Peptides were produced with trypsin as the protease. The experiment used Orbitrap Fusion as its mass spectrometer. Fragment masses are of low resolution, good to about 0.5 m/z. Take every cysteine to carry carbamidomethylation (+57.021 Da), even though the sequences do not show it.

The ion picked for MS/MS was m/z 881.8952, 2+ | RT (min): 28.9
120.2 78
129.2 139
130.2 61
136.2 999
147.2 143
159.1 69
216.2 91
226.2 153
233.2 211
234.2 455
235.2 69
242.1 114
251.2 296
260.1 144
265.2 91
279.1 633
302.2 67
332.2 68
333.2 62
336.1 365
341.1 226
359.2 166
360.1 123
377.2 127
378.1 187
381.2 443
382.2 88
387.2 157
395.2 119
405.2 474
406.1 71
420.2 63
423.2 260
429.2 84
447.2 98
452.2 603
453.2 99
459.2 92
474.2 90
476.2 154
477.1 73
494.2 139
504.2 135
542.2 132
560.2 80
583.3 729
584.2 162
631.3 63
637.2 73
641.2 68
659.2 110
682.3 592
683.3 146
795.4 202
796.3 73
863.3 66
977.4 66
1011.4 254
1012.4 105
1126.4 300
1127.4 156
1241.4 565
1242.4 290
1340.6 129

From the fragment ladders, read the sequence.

The precursor appears at m/z 881.8952 with charge 2+; its neutral mass is 1761.776 Da.

y-ion ladder, read starting at the C-terminus, from H2O plus a proton (19.018):
y1 147.2: +128.2 = K/Q
y2 234.2: +87.0 = S
y3 381.2: +147.0 = F
y4 452.2: +71.0 = A
y5 583.3: +131.1 = M
y6 682.3: +99.0 = V
y7 795.4: +113.1 = L/I
y9 1011.4: +216.0 = a gap that could be D + T, or E + S
y10 1126.4: +115.0 = D
y11 1241.4: +115.0 = D
y12 1340.6: +99.2 = V
Between the last y ion and the whole peptide (MH+): 422.2 = an open gap

b series, N-terminal end first, starting from the mass of a proton (1.007):
b2 279.1: +278.1 = a gap that could be D + Y, or F + M, or M + M(+15.99)
b3 336.1: +57.0 = G
b4 423.2: +87.1 = S
b6 637.2: +214.0 = a gap that could be D + V, or L/I + T

These singly charged ions give only part of the sequence: <278.1>GSVDD<216.0>LVMAFS(K/Q). Each L may be isoleucine.

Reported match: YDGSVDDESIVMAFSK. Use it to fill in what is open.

278.1: YD, 278.090 by calculation
216.0: ES, 216.075 by calculation
Total: 1761.777 Da calculated, 1761.776 Da from the precursor.

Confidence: confident, 99%
Fragment assignments: 120.2 [F immonium]; 147.2 [y1]; 216.2 [y2-H2O]; 234.2 [y2]; 251.2 [a2]; 279.1 [b2]; 336.1 [b3]; 381.2 [y3]; 382.2 [y3+i]; 395.2 [a4]; 405.2 [b4-H2O]; 423.2 [b4]; 452.2 [y4]; 453.2 [y4+i]; 494.2 [a5]; 504.2 [b5-H2O]; 583.3 [y5]; 584.2 [y5+i]; 637.2 [b6]; 682.3 [y6]; 683.3 [y6+i]; 795.4 [y7]; 796.3 [y7+i]; 863.3 [b8-H2O]; 1011.4 [y9]; 1012.4 [y9+i]; 1126.4 [y10]; 1127.4 [y10+i]; 1241.4 [y11]; 1242.4 [y11+i]; 1340.6 [y12]